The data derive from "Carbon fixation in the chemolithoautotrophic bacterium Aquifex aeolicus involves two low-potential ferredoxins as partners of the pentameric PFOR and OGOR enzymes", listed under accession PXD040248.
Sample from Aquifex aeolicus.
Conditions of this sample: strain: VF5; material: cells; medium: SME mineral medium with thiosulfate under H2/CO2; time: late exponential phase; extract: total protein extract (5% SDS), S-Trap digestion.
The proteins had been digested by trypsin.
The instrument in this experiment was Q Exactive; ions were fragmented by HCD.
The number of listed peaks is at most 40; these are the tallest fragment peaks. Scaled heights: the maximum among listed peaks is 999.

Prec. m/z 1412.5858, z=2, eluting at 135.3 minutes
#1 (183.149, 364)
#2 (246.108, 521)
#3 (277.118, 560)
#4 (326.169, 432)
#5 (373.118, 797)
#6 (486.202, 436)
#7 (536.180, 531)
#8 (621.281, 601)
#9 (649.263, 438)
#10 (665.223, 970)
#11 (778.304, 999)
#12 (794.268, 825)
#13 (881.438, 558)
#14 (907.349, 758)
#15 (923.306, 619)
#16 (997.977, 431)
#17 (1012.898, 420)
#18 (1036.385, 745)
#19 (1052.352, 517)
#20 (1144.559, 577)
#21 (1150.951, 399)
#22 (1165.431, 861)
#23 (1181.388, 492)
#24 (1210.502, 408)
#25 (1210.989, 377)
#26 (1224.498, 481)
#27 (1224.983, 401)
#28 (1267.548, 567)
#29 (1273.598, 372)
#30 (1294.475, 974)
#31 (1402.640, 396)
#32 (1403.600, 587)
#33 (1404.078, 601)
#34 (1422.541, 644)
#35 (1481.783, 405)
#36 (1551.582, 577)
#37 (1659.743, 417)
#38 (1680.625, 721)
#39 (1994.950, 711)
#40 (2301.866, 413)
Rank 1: IPDC(cam)YEEEEEQEESKEFEFLSGT
Match confidence: probable
Alternatives: PIDC(cam)YEEEEEQEESKEFEFLSGT, outside chance
Two adjacent residues could be the other way round.
Molecular formula: C121H174N26O50S; Calculated monoisotopic mass: 2823.1593 Da; Intensity explained: 72%; Backbone bonds with an ion: 14 of 22; Source protein: Iron-sulfur cluster assembly scaffold protein IscU (iscU, O67045); Position in protein: 135-157; Neutral mass: 2823.157 Da; Residues the ladder does not order: I1-D3, S14-E16, F17-E18, L20-T23
Fragment annotation (first sequence):
a(2)	183.149
y(3)-H2O	246.108
int EF	277.118
b(3)	326.169
int PDC(cam)	373.118
b(4)	486.202
int PDC(cam)Y	536.180
b(5)	649.263
int PDC(cam)YE	665.223
b(6)	778.304
int PDC(cam)YEE	794.268
b(7)	907.349
b(16)^2	1012.898
b(8)	1036.385
y(10)	1144.559
b(18)^2	1150.951
b(9)	1165.431
b(19)^2	1224.498
y(11)	1273.598
b(10)	1294.475
y(12)	1402.640
p-H2O^2	1403.600
p-NH3^2	1404.078
b(11)	1422.541
b(12)	1551.582
y(14)	1659.743
b(13)	1680.625